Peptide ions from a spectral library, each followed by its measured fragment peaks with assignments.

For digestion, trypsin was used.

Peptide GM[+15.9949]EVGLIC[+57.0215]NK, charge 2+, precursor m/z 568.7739
84.043 ... 155
110.074 ... 189
124.041 ... 142
188.044 ... 155
205.066 ... 534 (b2+)
247.125 ... 143
270.120 ... 285
316.107 ... 142
334.112 ... 155 (b3+)
353.236 ... 95
354.806 ... 107
369.168 ... 107
417.191 ... 96
421.187 ... 142 (y3+)
433.191 ... 95
444.241 ... 96
473.099 ... 142
496.281 ... 95
521.264 ... 168
534.266 ... 215 (y4+)
544.750 ... 107
549.280 ... 95
623.327 ... 95
647.379 ... 142
680.330 ... 95
704.375 ... 999 (y6+)
734.303 ... 95
803.462 ... 107
872.170 ... 107
932.496 ... 426 (y8+)
1061.991 ... 95
1126.487 ... 95
1302.719 ... 95
Assignment confidence: 90%